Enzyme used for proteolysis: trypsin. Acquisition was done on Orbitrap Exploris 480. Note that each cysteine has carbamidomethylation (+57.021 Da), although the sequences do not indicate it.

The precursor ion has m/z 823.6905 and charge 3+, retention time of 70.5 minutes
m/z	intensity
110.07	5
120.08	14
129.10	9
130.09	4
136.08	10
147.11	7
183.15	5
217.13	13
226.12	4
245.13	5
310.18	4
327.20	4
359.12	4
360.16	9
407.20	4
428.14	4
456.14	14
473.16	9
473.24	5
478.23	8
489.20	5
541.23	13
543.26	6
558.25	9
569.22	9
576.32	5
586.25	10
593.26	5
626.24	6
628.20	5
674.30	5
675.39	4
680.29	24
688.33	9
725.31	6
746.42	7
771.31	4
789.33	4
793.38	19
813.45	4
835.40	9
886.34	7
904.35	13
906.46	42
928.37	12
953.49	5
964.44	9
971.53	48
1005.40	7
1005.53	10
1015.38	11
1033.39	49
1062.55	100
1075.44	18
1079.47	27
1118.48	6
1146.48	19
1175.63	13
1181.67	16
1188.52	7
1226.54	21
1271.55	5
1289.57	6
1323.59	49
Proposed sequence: EYLHMDDEIPFDEFSQYYK (very high, 99%)
Mods: none
Formula: C114H153N23O37S
Calculated mass: 2468.0518 Da
Mass error: -0.9 ppm
Cleavages seen: 14 of 18
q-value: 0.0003
Assignments:
1033.39	b8
1323.59	y10
1079.47	y8
1226.54	y9
1146.48	b9
120.08	imm(F)
904.35	b7
1015.38	b8-H2O
136.08	imm(Y)
835.40	y6
688.33	y5
360.16	int. PFD
129.10	y1-H2O
964.44	y7
886.34	b7-H2O
147.11	y1
1005.40	a8
543.26	b4
1118.48	a9
473.24	y3
489.20	int. PFDE
110.07	imm(H)
674.30	b5
310.18	y2
771.31	b6-H2O
130.09	y1-NH3
789.33	b6